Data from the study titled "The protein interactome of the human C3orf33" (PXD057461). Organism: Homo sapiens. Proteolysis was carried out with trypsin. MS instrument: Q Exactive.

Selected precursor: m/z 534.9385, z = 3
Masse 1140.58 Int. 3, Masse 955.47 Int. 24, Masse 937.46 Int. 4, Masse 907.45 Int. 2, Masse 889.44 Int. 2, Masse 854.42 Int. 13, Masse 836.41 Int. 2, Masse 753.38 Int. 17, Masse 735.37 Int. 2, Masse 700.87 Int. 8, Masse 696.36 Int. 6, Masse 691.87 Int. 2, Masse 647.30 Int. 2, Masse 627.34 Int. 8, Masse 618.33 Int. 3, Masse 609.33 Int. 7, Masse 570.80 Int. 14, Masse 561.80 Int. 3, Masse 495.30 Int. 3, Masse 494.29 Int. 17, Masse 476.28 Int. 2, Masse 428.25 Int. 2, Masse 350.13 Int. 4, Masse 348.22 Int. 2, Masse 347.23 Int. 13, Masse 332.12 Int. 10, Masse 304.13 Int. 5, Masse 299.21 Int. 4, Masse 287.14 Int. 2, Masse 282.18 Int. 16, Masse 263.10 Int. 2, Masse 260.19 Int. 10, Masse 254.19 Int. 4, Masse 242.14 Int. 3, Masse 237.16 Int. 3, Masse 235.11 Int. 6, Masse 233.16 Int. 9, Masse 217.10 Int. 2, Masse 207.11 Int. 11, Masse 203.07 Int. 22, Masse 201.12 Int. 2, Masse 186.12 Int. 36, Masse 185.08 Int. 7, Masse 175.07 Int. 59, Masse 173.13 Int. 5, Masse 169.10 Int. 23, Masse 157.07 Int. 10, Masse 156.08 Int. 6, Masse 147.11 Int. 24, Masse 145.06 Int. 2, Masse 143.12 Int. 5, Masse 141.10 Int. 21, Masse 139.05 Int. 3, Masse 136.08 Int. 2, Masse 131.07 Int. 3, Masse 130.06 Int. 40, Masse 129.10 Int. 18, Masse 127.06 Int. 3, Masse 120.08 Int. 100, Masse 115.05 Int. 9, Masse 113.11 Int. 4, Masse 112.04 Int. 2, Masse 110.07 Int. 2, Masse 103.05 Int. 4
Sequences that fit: {"DSFLK[Carbamidomethyl]TTGSDFSLK": "90%"}
Formula: C71H111N17O25
Precursor mass error: -0.0 ppm
Neutral mass: 1601.794 Da
Order not fixed by the main ion series: D1-S2, D10-F11, S12-L13
Fragment assignments: 147.11: y_1 +K; 347.23: y_3 +SL; 609.33: y_5 +DF; 696.36: y_6 +S; 753.38: y_7 +G; 854.42: y_8 +T; 955.47: y_9 +T; 570.80: y_10++ +K[Carbamidomethyl]; 627.34: y_11++ +L; 700.87: y_12++ +F; 203.07: b_2 +DS; 350.13: b_3 +F; 907.45: b_8; 476.28: y_4-H2O; 735.37: y_7-H2O; 836.41: y_8-H2O; 937.46: y_9-H2O; 561.80: y_10-H2O++; 618.33: y_11-H2O++; 691.87: y_12-H2O++; 332.12: b_3-H2O; 889.44: b_8-H2O; 175.07: a_2; 145.06: int GS; 201.12: int SL; 207.11: int SF-CO; 217.10: int SF-H2O; 235.11: int SF; 263.10: int DF; 299.21: int LK[Carbamidomethyl]; 120.08: Imm-F